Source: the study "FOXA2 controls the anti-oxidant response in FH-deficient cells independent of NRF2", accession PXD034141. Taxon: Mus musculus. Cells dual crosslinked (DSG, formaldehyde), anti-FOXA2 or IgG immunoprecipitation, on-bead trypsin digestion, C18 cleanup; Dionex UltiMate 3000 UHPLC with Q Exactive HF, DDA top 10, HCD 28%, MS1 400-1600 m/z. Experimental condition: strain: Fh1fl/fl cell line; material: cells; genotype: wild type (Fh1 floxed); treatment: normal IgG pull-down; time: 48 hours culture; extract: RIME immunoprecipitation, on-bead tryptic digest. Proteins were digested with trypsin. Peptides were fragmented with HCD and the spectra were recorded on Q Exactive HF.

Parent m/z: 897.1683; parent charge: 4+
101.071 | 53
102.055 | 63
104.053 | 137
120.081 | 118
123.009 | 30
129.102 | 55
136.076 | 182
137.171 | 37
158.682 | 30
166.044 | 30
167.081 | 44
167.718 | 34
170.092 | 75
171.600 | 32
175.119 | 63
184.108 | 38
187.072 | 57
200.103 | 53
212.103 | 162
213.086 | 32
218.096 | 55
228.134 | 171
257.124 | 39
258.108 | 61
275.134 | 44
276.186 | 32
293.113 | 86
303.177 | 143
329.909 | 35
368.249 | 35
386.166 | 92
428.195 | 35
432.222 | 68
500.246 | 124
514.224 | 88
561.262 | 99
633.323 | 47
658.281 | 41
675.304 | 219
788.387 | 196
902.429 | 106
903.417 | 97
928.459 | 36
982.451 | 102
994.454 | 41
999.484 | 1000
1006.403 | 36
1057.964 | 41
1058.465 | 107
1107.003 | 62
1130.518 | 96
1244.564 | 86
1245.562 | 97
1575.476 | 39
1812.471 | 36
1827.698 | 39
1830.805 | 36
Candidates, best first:
- ADAQQN(+0.98)KFN(+0.98)KDQQSAFYEILNMPNLNEEQR, probability 15%
- ADAQQNKFN(+0.98)KDQQ(+0.98)SAFYEILNMPNLNEEQR, probability 15%
- ADAQQNKFN(+0.98)KDQ(+0.98)QSAFYEILNMPNLNEEQR, probability 10%
- ADAQQNKFN(+0.98)KDQQSAFYEILNMPNLNEEQR selected as M+1, probability 10%
- something else, probability 50%
Peak identities (top candidate): {"y1 +R": 175.119, "y2 +Q": 303.177, "y3 +E": 432.222, "y4 +E": 561.262, "y5 +N": 675.304, "y6 +L": 788.387, "y7 +N": 902.429, "y8 +P": 999.484, "y8(2+)": 500.246, "y9 +M": 1130.518, "y10 +N": 1244.564, "b2 +AD": 187.072, "b3 +A": 258.108, "b4 +Q": 386.166, "b5 +Q": 514.224, "b18(2+)": 1058.465, "y5-NH3": 658.281, "y8-NH3": 982.451, "PN-CO internal": 184.108, "AQ internal": 200.103, "PN internal": 212.103, "LN internal": 228.134, "QQ internal": 257.124, "YE internal": 293.113, "imm Q": 101.071, "imm E": 102.055, "imm M": 104.053, "imm F": 120.081, "imm Y": 136.076, "y10 iso1": 1245.562}